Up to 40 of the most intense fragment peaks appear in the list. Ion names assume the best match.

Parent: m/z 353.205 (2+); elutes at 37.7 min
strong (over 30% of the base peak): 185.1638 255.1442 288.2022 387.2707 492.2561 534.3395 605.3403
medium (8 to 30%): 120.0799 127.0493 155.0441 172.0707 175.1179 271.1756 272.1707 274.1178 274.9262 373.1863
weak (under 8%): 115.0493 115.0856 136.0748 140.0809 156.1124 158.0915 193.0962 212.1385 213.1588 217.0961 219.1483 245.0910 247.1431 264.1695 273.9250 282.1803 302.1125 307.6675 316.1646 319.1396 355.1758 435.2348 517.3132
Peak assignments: 288.2022 -> y2 +RI, 534.3395 -> y4 +VF, 115.0493 -> b2 +GG, 172.0707 -> b3 +G, 271.1756 -> y2-NH3, 517.3132 -> y4-NH3, 120.0799 -> F immonium
Leading candidate: GGGVFRI
Assignment confidence: very weak, 25%
Not ruled out: GGGVFRL [very weak, 25%]; GGGFVRI [very weak, 5%]; none of these [weak, 45%]
Neutral mass: 704.395 Da

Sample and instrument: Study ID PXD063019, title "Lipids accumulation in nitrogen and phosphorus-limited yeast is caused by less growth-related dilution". Species listed for the study: Yarrowia lipolytica and Rhodotorula toruloides. For digestion, trypsin was used. MS/MS fragmentation: HCD.